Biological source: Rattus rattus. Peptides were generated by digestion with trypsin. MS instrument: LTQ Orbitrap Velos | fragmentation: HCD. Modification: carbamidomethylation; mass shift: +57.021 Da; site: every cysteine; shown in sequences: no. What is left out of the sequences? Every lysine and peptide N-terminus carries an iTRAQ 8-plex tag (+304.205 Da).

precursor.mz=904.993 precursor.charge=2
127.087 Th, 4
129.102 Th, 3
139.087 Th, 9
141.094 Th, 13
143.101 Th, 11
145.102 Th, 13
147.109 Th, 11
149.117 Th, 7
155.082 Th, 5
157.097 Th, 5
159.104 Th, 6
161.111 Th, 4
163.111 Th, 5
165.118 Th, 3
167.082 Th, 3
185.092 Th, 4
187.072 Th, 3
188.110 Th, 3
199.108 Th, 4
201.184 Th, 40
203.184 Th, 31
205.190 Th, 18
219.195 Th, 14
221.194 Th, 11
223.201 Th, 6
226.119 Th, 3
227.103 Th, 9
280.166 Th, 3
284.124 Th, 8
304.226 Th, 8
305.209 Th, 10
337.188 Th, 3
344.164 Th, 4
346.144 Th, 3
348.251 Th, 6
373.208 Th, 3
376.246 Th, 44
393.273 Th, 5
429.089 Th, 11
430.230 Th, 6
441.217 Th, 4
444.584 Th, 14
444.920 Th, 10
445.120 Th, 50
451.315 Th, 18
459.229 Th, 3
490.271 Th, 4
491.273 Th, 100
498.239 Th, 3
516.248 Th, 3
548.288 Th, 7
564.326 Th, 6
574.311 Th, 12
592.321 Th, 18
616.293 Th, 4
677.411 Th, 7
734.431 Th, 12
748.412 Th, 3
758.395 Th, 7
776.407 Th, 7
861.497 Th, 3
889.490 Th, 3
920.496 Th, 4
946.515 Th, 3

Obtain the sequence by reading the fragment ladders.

Precursor m/z = 904.993, charge = 2+, neutral mass = 1807.971 Da.

y series, C-terminal residue first, counted from water plus a proton (19.018):
y1 451.315: +432.297 = K(+304.21)
y3 677.411: +226.096 = a gap consistent with E + P
y4 734.431: +57.020 = G
y? 920.496: +186.065 = a gap consistent with W, or A + D, or E + G
The last y ion falls 888.48 short of MH+, which corresponds to residues not identified by this step

b ions in order from the N-terminus, measured from a proton (1.007):
b1 376.246: +375.239 = A with the terminal +304.21
b2 491.273: +115.027 = D
b3 592.321: +101.048 = T
b5 776.407: +184.086 = a gap consistent with P + S
b6 889.490: +113.083 = L/I
b7 946.515: +57.025 = G

Across the two ladders, b 946.515 to the complement of y 734.431: 129.04 = E

These steps get as far as ADT[184.086]LGEG[226.096]K, leaving the gaps open. Read L as L or I.

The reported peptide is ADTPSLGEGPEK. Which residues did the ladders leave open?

- PS: calculated 184.085, observed 184.086
- PE: calculated 226.095, observed 226.096
Whole peptide: calculated 1807.978 Da, measured 1807.971.

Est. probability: 99%
Labelled peaks: 451.315 -> y1 +K, 677.411 -> y3 +PE, 734.431 -> y4 +G, 920.496 -> y6 +GE, 376.246 -> b1 +A, 491.273 -> b2 +D, 592.321 -> b3 +T, 776.407 -> b5 +PS, 889.490 -> b6 +L, 946.515 -> b7 +G, 574.311 -> b3-H2O, 758.395 -> b5-H2O, 348.251 -> a1, 564.326 -> a3, 748.412 -> a5, 861.497 -> a6, 284.124 -> int. EGP, 305.209 -> cleaved tag